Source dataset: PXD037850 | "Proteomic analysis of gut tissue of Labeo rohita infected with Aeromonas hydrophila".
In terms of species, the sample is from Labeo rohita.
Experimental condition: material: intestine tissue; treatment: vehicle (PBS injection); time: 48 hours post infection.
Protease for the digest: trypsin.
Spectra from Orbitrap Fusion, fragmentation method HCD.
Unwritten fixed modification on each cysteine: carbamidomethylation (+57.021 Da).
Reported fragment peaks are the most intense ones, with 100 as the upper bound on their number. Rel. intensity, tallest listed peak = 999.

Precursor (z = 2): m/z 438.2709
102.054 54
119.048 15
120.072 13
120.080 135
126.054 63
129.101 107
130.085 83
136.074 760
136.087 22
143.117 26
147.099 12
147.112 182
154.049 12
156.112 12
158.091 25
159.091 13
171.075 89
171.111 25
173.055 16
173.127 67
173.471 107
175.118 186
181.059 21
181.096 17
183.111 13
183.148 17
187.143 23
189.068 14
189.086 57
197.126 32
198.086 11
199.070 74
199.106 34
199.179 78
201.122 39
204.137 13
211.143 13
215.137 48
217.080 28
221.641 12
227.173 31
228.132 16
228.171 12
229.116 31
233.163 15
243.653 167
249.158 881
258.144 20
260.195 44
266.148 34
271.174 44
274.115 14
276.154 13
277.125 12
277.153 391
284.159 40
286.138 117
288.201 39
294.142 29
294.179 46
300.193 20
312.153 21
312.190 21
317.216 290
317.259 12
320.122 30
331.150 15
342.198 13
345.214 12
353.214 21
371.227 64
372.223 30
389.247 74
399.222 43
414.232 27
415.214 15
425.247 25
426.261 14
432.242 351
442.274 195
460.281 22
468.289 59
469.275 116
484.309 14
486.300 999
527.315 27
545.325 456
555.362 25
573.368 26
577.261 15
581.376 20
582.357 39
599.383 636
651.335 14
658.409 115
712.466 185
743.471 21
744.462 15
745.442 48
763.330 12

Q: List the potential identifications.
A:
  YLLPTIR (99%)

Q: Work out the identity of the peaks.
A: 175.118 [y1] | 288.201 [y2] | 389.247 [y3] | 486.300 [y4] | 243.653 [y4++] | 599.383 [y5] | 300.193 [y5++] | 712.466 [y6] | 277.153 [b2] | 158.091 [y1-NH3] | 271.174 [y2-NH3] | 468.289 [y4-H2O] | 581.376 [y5-H2O] | 582.357 [y5-NH3] | 372.223 [b3-H2O] | 469.275 [b4-H2O] | 249.158 [a2] | 171.111 [internal PT-CO] | 181.096 [internal PT-H2O] | 183.148 [internal LP-CO] | 187.143 [internal TI-CO] | 197.126 [internal TI-H2O] | 199.106 [internal PT] | 199.179 [internal LL-CO] | 211.143 [internal LP] | 215.137 [internal TI] | 227.173 [internal LL] | 294.179 [internal LPT-H2O] | 312.190 [internal LPT] | 136.074 [immonium Y]
Looks chimeric with: ESLIDGIK (2+), giving 147.112 [y1] | 217.080 [b2] | 260.195 [y2] | 317.216 [y3] | 432.242 [y4] | 545.325 [y5] | 658.409 [y6] | 745.442 [y7]